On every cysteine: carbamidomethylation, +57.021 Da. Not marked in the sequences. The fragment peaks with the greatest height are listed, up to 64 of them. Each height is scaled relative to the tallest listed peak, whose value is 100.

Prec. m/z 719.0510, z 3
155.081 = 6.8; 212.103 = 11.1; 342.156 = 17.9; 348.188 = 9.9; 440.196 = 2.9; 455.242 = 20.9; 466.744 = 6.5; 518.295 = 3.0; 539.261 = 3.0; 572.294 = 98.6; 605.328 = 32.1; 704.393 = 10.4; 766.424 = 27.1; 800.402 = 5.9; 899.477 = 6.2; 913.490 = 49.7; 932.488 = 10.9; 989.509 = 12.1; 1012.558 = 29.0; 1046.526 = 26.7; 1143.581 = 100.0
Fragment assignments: y3 = 348.188, y5 = 518.295, y6 = 605.328, y7 = 704.393, y9 = 932.488, y9++ = 466.744, y10 = 989.509, y11 = 1046.526, y12 = 1143.581, y12++ = 572.294, b3 = 342.156, b4 = 455.242, b7 = 766.424, b8 = 913.490, b9 = 1012.558, internal PG = 155.081, internal PGG = 212.103, internal PGGPM = 440.196, internal PGGPMV = 539.261
Top candidate: FGHLPTIFVPGGPMVSGISNK
Reliability: low, 50%
Other contenders: FGHLPTLFVPGGPMVSGISNK [low, 50%]

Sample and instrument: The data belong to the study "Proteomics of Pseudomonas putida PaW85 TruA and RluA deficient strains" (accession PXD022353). In terms of species, the sample is from Pseudomonas putida KT2440. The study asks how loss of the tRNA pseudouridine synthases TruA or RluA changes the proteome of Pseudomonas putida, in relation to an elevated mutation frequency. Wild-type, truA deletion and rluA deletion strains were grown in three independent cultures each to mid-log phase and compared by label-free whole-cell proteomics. Conditions of this sample: strain: PaW85 (KT2440 isogenic); material: whole cells; genotype: rluA deletion; medium: M9 glucose + casamino acids; time: mid-log phase. Enzyme used for proteolysis: trypsin. The spectra were recorded on LTQ Orbitrap XL.